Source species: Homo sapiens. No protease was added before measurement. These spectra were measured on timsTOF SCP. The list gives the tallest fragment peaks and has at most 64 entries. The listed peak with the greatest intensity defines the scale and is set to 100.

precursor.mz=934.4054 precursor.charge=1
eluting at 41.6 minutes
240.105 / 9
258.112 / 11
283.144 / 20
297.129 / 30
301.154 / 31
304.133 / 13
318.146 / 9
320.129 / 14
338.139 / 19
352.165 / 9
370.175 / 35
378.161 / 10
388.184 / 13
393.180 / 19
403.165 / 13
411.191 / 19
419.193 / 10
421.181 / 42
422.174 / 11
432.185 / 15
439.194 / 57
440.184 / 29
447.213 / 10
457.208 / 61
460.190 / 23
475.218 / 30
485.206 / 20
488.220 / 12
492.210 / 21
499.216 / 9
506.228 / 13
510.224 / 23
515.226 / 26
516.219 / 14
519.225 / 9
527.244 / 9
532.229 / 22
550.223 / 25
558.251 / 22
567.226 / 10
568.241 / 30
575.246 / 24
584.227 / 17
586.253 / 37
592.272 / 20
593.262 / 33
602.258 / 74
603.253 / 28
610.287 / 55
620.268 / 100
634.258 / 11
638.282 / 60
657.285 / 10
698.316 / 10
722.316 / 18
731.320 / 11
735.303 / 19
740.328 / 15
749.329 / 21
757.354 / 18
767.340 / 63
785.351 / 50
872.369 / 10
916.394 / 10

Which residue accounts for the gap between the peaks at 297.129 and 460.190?
Spacing 163.061 -> tyrosine (Y), residue mass 163.063.

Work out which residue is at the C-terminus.
Methionine, symbol M.

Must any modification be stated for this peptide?
No, none to report.

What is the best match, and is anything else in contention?
AQTSSYFM, 99%

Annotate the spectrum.
297.129 y2, 460.190 y3, 634.258 y5, 735.303 y6, 301.154 b3, 388.184 b4, 475.218 b5, 638.282 b6, 785.351 b7, 370.175 b4-H2O, 457.208 b5-H2O, 620.268 b6-H2O, 767.340 b7-H2O, 610.287 a6, 757.354 a7, 916.394 prec-H2O, 320.129 int SSY-H2O, 338.139 int SSY, 485.206 int SSYF